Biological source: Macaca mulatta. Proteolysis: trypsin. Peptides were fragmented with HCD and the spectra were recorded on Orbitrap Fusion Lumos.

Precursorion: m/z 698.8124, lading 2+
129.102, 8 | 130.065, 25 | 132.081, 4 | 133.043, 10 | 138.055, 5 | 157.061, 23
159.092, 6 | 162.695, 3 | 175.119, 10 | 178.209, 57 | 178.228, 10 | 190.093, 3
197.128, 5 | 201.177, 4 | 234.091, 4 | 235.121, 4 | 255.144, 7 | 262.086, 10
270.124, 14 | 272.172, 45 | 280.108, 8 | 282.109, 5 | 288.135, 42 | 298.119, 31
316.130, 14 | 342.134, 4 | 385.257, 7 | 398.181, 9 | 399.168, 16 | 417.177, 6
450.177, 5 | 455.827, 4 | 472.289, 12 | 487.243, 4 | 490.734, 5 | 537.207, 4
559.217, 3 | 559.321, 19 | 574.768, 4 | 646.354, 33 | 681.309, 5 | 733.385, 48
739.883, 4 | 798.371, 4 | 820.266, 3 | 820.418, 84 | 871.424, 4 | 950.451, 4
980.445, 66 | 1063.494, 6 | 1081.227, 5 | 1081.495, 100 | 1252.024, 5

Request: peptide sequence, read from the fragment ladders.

Precursor record: m/z 698.8124 | charge 2+ | neutral mass 1395.610 Da.

Series: y; read from: C-terminus; start: water plus a proton (19.018):
y1 175.119: +156.101 = R
y2 272.172: +97.053 = P
y3 385.257: +113.085 = L/I
y4 472.289: +87.032 = S
y5 559.321: +87.032 = S
y6 646.354: +87.033 = S
y7 733.385: +87.031 = S
y8 820.418: +87.033 = S
y9 980.445: +160.027 = C(+57.02)
y10 1081.495: +101.050 = T
From the last y ion to the intact peptide (MH+): 315.12 = a gap (could be E + W, in either order)

From the N-terminus, the b series, with one proton (1.007) as its origin:
b2 316.130: +315.123 = a gap (could be E + W, in either order)
b3 417.177: +101.047 = T

Putting the steps together: [315.123 Da]TC(cam)SSSSSLPR. This is not a full sequence. I and L are not distinguished.

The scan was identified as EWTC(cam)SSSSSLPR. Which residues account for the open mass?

- EW: calculated 315.122, observed 315.123
The whole peptide comes to 1395.609 Da, against 1395.610 measured.

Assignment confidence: 0.99
Fragment ions: 1081.495 = y10 | 820.418 = y8 | 980.445 = y9 | 733.385 = y7 | 272.172 = y2 | 288.135 = a2 | 646.354 = y6 | 298.119 = b2-H2O | 559.321 = y5 | 399.168 = b3-H2O | 316.130 = b2 | 472.289 = y4 | 262.086 = int TC(cam) | 133.043 = imm C(cam) | 175.119 = y1 | 255.144 = y2-NH3 | 385.257 = y3 | 159.092 = imm W | 417.177 = b3 | 1063.494 = y10-H2O | 234.091 = int TC(cam)-CO